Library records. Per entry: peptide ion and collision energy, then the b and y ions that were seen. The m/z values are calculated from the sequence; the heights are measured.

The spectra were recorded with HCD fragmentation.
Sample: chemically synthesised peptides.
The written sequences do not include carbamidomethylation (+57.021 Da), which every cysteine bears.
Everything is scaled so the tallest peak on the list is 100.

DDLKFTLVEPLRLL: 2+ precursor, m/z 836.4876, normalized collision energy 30
	231.061:8 [b2]
	344.145:14 [b3]
	472.240:8 [b4]
	611.424:54 [y5]
	619.309:31 [b5]
	664.919:27 [y11^2]
	714.398:10 [b12^2]
	720.356:13 [b6]
	721.461:20 [y12^2]
	740.466:37 [y6]
	778.974:4 [y13^2]
	839.535:47 [y7]
	932.509:5 [b8]
	952.619:38 [y8]
	1053.667:79 [y9]
	1061.551:5 [b9]
	1200.735:100 [y10]
	1328.830:6 [y11]

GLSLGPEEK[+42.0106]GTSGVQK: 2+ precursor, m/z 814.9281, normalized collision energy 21
	147.113:8 [y1]
	171.113:4 [b2]
	258.145:21 [b3]
	275.171:15 [y2]
	371.229:11 [b4]
	374.240:3 [y3]
	428.250:23 [b5]
	431.261:11 [y4]
	518.293:13 [y5]
	601.307:55 [y11^2]
	619.341:7 [y6]
	629.817:72 [y12^2]
	654.346:4 [b7]
	676.362:35 [y7]
	686.359:73 [y13^2]
	729.875:100 [y14^2]
	783.388:10 [b8]
	786.417:2 [y15^2]
	846.468:19 [y8]
	953.494:14 [b9]
	975.511:12 [y9]
	1010.515:3 [b10]
	1104.553:2 [y10]
	1111.563:6 [b11]
	1198.595:3 [b12]
	1201.606:70 [y11]
	1258.627:79 [y12]
	1354.685:8 [b14]
	1371.711:4 [y13]
	1458.743:3 [y14]
	1482.743:8 [b15]

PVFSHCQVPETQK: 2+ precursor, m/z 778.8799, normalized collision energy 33
	147.113:14 [y1]
	197.128:36 [b2]
	275.171:12 [y2]
	344.197:8 [b3]
	376.219:24 [y3]
	428.692:4 [b7^2]
	431.229:9 [b4]
	505.262:5 [y4]
	563.769:14 [y9^2]
	568.288:19 [b5]
	591.274:4 [b10^2]
	602.314:100 [y5]
	607.285:8 [y10^2]
	680.819:19 [y11^2]
	701.383:13 [y6]
	728.318:8 [b6]
	730.354:3 [y12^2]
	856.377:34 [b7]
	955.445:72 [b8]
	989.472:20 [y8]
	1126.531:17 [y9]
	1181.541:7 [b10]
	1213.563:14 [y10]
	1360.631:10 [y11]